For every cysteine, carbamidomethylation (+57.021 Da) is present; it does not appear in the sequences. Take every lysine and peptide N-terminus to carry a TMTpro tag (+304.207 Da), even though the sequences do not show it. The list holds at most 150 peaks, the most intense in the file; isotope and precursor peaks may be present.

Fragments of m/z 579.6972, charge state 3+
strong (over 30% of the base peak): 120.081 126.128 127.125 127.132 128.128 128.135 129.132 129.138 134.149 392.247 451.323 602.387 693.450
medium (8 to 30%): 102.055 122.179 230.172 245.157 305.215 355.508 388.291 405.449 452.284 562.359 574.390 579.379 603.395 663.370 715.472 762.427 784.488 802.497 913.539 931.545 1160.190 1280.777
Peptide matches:
- SPIISEIIEK (very high, 99%)
Chemical formula: C67[13C]14H139N13[15N]4O23
Theoretical neutral mass: 1736.0581 Da
Cleavages seen: 7 of 9
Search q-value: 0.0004
From protein: Complex I assembly factor TMEM126B, mitochondrial (Tmem126b, Q9D1R1)
Location: 50-59
Residues whose order the peaks leave open: P2-I3, I8-E9
Labelled peaks: 102.055 Imm-E; 126.128 reporter; 127.125 reporter; 127.132 reporter; 128.128 reporter; 128.135 reporter; 129.132 reporter; 129.138 reporter; 134.149 reporter; 305.215 intact tag; 392.247 b1; 451.323 y1; 562.359 y2-H2O; 574.390 a3; 602.387 b3; 603.395 b3 isotope; 693.450 y3; 715.472 b4; 784.488 b5-H2O; 802.497 b5; 913.539 b6-H2O; 931.545 b6

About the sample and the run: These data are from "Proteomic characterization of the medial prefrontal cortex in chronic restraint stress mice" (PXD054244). Sample origin: Mus musculus. Sample conditions: material: medial prefrontal cortex. Proteins were proteolysed with trypsin. Spectra were acquired on Orbitrap Fusion Lumos.